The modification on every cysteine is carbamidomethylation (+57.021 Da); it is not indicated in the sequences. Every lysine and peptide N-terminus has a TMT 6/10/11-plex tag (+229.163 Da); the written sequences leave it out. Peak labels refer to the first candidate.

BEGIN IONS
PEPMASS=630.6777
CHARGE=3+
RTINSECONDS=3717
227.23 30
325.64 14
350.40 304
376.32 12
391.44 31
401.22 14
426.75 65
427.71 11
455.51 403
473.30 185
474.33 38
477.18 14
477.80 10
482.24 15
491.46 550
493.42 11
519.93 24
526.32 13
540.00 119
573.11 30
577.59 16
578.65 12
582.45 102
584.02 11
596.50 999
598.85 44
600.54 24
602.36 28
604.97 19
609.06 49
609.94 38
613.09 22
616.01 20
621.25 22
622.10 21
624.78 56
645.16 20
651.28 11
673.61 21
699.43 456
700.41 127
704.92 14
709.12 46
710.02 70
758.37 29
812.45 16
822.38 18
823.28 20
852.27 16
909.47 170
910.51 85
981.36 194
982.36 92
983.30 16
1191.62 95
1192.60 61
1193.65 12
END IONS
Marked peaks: 473.30 = y2, 602.36 = y3, 699.43 = y4, 350.40 = y4 2+, 909.47 = y6, 455.51 = y6 2+, 519.93 = y7 2+, 482.24 = b2, 426.75 = b6 2+, 981.36 = b7, 491.46 = b7 2+, 540.00 = b8 2+, 1191.62 = b9, 596.50 = b9 2+, 758.37 = b12 2+, 624.78 = parent-H2O 3+, 474.33 = y2 iso1, 700.41 = y4 iso1, 910.51 = y6 iso1, 982.36 = b7 iso1, 1192.60 = b9 iso1
Peptide: DHPAMAEPLPEPK
Confidence: almost certain
Monoisotopic mass: 1889.0123 Da
Precursor mass error: -0.5 ppm
Backbone bonds with an ion: 8 of 12
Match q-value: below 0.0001
Protein: Ras/Rap GTPase-activating protein SynGAP (Syngap1, F6SEU4)
Location: 1273-1285
Protein's organism: Mus musculus
Observed mass: 1889.011 Da
Stretches of unproven order: D1-H2, P3-A6

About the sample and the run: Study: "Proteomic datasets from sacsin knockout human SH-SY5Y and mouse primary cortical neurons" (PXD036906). Source organism: Mus musculus. Peptides were generated by digestion with trypsin. Peptide fragmentation: CID. The fragment scans are low resolution (about ±0.5 m/z).